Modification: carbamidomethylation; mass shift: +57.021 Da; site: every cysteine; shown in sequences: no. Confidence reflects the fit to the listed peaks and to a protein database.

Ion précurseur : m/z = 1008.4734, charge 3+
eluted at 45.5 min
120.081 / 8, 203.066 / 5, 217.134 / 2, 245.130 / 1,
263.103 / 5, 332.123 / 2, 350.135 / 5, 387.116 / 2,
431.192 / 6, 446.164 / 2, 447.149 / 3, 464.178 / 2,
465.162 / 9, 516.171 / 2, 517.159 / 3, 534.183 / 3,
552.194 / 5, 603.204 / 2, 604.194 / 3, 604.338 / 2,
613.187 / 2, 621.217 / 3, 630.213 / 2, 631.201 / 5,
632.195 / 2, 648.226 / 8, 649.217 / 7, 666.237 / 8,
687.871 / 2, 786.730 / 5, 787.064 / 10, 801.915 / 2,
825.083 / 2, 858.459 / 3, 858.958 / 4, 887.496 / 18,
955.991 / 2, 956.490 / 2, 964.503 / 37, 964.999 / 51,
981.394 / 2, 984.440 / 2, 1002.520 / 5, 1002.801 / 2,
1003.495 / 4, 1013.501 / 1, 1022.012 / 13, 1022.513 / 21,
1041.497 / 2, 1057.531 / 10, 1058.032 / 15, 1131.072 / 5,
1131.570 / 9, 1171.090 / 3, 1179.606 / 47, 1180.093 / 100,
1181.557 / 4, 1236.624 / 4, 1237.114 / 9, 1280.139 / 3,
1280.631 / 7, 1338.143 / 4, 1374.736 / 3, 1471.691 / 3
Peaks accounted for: 604.338 [y5], 887.496 [y8], 1002.520 [y9], 1374.736 [y12], 687.871 [y12(2+)], 801.915 [y14(2+)], 858.459 [y15(2+)], 964.503 [y17(2+)], 1022.012 [y18(2+)], 1057.531 [y19(2+)], 1131.072 [y20(2+)], 1236.624 [y22(2+)], 1280.139 [y23(2+)], 203.066 [b2], 350.135 [b3], 465.162 [b4], 552.194 [b5], 666.237 [b6], 981.394 [b9], 955.991 [y17-NH3(2+)], 1013.501 [y18-NH3(2+)], 1171.090 [y21-NH3(2+)], 332.123 [b3-H2O], 447.149 [b4-H2O], 534.183 [b5-H2O], 648.226 [b6-H2O], 649.217 [b6-NH3], 1002.801 [p-NH3(3+)], 217.134 [internal PF-CO], 245.130 [internal PF], 263.103 [internal DF], 431.192 [internal PFAD], 464.178 [internal FDSN], 120.081 [imm(F)], 858.958 [y15(2+)+i], 956.490 [y17-NH3(2+)+i], 964.999 [y17(2+)+i], 1022.513 [y18(2+)+i], 1058.032 [y19(2+)+i], 1131.570 [y20(2+)+i], 1280.631 [y23(2+)+i]
Rank 1: SDFDSNPFADPDLNNPFKDPSVTQVTR
Assignment confidence: confident
Chemical formula: C132H195N35O47 | Calculated monoisotopic mass: 3022.3945 Da | Backbone bonds with an ion: 15 of 26 | Measured neutral mass: 3022.398 Da

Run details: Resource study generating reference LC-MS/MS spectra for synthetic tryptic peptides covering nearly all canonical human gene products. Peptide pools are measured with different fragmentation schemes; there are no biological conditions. Sample conditions: run type: standard. Frag. method: HCD. Material: synthetic peptides.